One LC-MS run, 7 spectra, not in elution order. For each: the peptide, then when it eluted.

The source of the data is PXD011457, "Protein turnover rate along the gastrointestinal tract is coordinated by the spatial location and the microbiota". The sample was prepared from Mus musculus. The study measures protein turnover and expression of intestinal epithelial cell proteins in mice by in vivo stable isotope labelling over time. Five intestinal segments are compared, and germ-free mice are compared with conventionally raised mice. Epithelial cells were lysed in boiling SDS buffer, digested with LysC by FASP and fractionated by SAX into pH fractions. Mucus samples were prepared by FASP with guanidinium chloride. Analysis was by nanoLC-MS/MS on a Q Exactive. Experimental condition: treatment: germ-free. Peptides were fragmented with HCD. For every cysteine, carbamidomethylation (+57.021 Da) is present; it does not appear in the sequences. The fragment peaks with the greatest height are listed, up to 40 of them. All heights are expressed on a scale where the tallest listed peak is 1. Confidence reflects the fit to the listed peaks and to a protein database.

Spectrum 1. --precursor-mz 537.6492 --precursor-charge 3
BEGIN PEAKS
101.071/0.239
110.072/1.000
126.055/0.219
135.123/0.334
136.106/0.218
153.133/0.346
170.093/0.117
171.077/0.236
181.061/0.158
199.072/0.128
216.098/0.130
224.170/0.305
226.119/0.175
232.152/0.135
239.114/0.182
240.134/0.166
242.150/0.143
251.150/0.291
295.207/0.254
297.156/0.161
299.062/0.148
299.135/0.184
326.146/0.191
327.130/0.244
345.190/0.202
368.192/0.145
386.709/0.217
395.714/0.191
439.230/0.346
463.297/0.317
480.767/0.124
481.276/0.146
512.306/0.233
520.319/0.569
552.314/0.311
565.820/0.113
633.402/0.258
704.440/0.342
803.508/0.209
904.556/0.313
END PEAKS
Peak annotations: 153.133 is y1 +K[+6.0201], 224.170 is y2 +A, 295.207 is y3 +A, 463.297 is y5 +PA, 232.152 is y5++, 520.319 is y6 +G, 633.402 is y7 +L, 704.440 is y8 +A, 803.508 is y9 +V, 904.556 is y10 +T, 216.098 is b2 +QS, 135.123 is y1-H2O, 136.106 is y1-NH3, 512.306 is y11-H2O++, 199.072 is b2-NH3, 326.146 is b4-H2O, 327.130 is b4-NH3, 439.230 is b5-H2O, 552.314 is b6-H2O, 345.190 is b7-H2O++, 395.714 is b8-H2O++, 480.767 is b10-H2O++, 565.820 is b12-H2O++, 101.071 is a1, 226.119 is internal GPA, 239.114 is internal HT, 240.134 is internal PAA, 242.150 is internal GAI, 251.150 is internal IH, 297.156 is internal GPAA, 110.072 is Imm-H
Assignment: QSGAIIHTVALGPAAAK[+6.0201] [99%]
RT: 35.9 min

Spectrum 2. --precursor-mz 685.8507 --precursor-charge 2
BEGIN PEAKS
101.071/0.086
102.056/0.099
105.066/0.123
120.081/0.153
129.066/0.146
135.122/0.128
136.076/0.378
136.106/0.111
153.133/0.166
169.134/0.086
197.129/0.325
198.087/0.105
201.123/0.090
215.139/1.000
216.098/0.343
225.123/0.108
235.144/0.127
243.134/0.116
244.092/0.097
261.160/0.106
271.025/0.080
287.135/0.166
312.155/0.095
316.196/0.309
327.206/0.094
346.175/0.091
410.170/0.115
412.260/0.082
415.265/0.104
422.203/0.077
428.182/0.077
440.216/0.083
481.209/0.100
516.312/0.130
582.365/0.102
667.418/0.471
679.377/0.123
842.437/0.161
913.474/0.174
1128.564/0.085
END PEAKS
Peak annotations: 153.133 is y1 +K[+6.0201], 316.196 is y2 +Y, 415.265 is y3 +V, 516.312 is y4 +T, 679.377 is y5 +Y, 842.437 is y6 +Y, 913.474 is y7 +A, 1128.564 is y9 +SQ, 243.134 is b2 +EI, 135.122 is y1-H2O, 136.106 is y1-NH3, 225.123 is b2-H2O, 312.155 is b3-H2O, 440.216 is b4-H2O, 102.056 is a1, 215.139 is a2, 198.087 is internal SQ-H2O, 201.123 is internal IS, 216.098 is internal SQ, 287.135 is internal SQA, 410.170 is internal YYT-H2O, 428.182 is internal YYT, 101.071 is Imm-Q, 136.076 is Imm-Y
Assignment: EISQAYYTVYK[+6.0201] [99%]
RT: 38.7 min

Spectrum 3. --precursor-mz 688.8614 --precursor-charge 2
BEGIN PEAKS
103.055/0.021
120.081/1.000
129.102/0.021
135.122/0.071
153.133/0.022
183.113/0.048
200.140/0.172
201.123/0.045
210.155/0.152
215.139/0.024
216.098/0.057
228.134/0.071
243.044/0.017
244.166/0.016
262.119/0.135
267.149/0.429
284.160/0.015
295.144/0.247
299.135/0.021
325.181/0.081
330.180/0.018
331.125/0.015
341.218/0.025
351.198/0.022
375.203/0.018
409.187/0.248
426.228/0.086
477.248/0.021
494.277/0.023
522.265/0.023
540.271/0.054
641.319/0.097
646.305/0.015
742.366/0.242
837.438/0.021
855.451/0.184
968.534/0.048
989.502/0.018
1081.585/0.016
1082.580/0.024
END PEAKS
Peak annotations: 153.133 is y1 +K[+6.0201], 210.155 is y2 +G, 325.181 is y3 +D, 426.228 is y4 +T, 540.271 is y5 +N, 641.319 is y6 +T, 742.366 is y7 +T, 855.451 is y8 +L, 968.534 is y9 +I, 1082.580 is y10 +N, 295.144 is b2 +FF, 409.187 is b3 +N, 135.122 is y1-H2O, 267.149 is a2, 200.140 is internal NI-CO, 215.139 is internal LT, 216.098 is internal TN, 228.134 is internal NI, 262.119 is internal FN, 331.125 is internal NTD, 341.218 is internal NIL, 375.203 is internal FNI, 120.081 is Imm-F
Assignment: FFNILTTNTDGK[+6.0201] [99%]
RT: 52.9 min

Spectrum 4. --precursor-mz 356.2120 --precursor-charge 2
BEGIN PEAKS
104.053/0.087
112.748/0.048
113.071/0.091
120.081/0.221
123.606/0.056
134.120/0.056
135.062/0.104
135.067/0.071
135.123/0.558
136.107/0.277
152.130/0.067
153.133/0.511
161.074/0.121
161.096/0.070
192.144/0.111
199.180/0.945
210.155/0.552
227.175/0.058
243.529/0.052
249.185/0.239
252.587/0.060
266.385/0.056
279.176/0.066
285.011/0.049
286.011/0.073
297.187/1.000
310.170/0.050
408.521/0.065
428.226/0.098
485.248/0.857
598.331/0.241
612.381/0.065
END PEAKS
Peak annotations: 153.133 is y1 +K[+6.0201], 210.155 is y2 +G, 297.187 is y3 +S, 428.226 is y4 +M, 485.248 is y5 +G, 598.331 is y6 +L, 227.175 is b2 +LL, 135.123 is y1-H2O, 136.107 is y1-NH3, 192.144 is y2-H2O, 279.176 is y3-H2O, 199.180 is a2, 104.053 is Imm-M
Assignment: LLGMSGK[+6.0201] [99%]
RT: 23.5 min

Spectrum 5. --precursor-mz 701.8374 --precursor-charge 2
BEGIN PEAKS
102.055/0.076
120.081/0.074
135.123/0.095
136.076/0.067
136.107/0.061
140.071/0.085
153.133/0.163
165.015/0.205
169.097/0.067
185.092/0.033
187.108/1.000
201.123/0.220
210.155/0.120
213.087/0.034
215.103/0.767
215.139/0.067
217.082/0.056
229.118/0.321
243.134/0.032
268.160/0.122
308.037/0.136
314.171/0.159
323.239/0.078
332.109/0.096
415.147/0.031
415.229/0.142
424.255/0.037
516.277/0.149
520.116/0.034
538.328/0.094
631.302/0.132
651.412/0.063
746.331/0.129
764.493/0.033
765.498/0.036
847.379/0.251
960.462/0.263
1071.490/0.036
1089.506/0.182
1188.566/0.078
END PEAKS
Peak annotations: 153.133 is y1 +K[+6.0201], 268.160 is y2 +D, 415.229 is y3 +F, 516.277 is y4 +T, 631.302 is y5 +D, 746.331 is y6 +D, 847.379 is y7 +T, 960.462 is y8 +L, 1089.506 is y9 +E, 1188.566 is y10 +V, 215.103 is b2 +DV, 314.171 is b3 +V, 135.123 is y1-H2O, 136.107 is y1-NH3, 1071.490 is y9-H2O, 187.108 is a2, 201.123 is internal VE-CO, 215.139 is internal LT, 217.082 is internal TD, 229.118 is internal VE, 243.134 is internal EL, 332.109 is internal TDD, 102.055 is Imm-E, 120.081 is Imm-F
Assignment: DVVELTDDTFDK[+6.0201] [99%]
RT: 47.2 min

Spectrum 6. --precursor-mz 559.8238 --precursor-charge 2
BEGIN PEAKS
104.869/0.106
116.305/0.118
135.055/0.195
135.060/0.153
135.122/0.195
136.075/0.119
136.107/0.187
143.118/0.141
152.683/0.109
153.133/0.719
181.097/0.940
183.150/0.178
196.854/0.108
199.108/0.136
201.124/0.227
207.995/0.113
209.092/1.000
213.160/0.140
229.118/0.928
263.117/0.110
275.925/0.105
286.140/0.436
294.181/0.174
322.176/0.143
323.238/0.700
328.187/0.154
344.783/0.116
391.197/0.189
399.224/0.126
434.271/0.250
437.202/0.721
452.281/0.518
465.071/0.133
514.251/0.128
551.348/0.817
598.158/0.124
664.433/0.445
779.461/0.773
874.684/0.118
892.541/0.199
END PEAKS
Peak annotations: 153.133 is y1 +K[+6.0201], 323.238 is y3 +GI, 452.281 is y4 +E, 551.348 is y5 +V, 664.433 is y6 +I, 779.461 is y7 +D, 892.541 is y8 +I, 135.122 is y1-H2O, 136.107 is y1-NH3, 434.271 is y4-H2O, 209.092 is b2-H2O, 322.176 is b3-H2O, 437.202 is b4-H2O, 199.108 is a2, 201.124 is internal ID-CO, 213.160 is internal IV, 229.118 is internal ID, 286.140 is internal VEG, 328.187 is internal DIV, 399.224 is internal IVEG
Assignment: EPIDIVEGIK[+6.0201] [99%]
RT: 47.1 min

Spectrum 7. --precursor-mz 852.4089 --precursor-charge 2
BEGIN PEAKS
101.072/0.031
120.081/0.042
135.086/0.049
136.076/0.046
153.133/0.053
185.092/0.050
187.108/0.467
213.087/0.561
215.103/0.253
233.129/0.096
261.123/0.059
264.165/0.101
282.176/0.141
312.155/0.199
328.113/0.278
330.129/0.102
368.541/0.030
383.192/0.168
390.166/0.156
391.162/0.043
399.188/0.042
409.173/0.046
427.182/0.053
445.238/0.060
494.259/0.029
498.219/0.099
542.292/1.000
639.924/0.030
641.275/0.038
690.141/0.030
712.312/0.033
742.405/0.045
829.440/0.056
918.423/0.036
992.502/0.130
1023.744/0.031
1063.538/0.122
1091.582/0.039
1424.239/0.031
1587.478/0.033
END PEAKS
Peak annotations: 153.133 is y1 +K[+6.0201], 282.176 is y2 +E, 445.238 is y3 +Y, 542.292 is y4 +P, 742.405 is y6 +SI, 829.440 is y7 +S, 992.502 is y8 +Y, 1063.538 is y9 +A, 215.103 is b2 +DV, 330.129 is b3 +D, 427.182 is b4 +P, 641.275 is b6 +DV, 712.312 is b7 +A, 264.165 is y2-H2O, 409.173 is b4-H2O, 187.108 is a2, 399.188 is a4, 185.092 is internal DP-CO, 213.087 is internal DP, 233.129 is internal PY-CO, 261.123 is internal PY, 312.155 is internal VDP, 328.113 is internal DPD, 383.192 is internal PDVA, 390.166 is internal PYE, 136.076 is Imm-Y
Assignment: DVDPDVAYSSIPYEK[+6.0201] [99%]
RT: 46.6 min